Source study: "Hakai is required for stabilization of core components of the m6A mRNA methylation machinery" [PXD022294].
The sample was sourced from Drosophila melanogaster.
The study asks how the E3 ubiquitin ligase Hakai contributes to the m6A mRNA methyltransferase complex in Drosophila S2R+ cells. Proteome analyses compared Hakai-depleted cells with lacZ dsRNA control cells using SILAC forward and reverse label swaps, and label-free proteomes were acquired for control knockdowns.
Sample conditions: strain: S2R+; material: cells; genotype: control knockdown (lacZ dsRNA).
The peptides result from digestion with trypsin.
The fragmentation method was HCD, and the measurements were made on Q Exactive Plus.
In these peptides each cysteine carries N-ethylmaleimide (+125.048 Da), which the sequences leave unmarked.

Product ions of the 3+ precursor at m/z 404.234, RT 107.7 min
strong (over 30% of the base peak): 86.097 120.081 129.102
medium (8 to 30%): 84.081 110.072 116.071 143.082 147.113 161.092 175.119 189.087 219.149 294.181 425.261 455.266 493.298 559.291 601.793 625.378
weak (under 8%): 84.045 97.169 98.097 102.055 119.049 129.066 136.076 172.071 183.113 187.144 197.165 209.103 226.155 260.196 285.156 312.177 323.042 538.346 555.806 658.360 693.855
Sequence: STIGNISLIHR (99%)
Modifications: none; Molecular formula: C52H91N17O16; Share of listed intensity explained: 40%; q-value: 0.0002; Observed mass: 1209.680 Da; Residues the ladder does not order: S1-T2, G4-I6
Fragment annotation:
| m/z | ion |
|---|---|
| 86.097 | imm(L/I) |
| 110.072 | imm(H) |
| 161.092 | a(2) |
| 175.119 | y(1) |
| 189.087 | b(2) |
| 285.156 | IGN internal |
| 312.177 | y(2) |
| 425.261 | y(3) |
| 455.266 | y(8)^2 |
| 538.346 | y(4) |
| 625.378 | y(5) |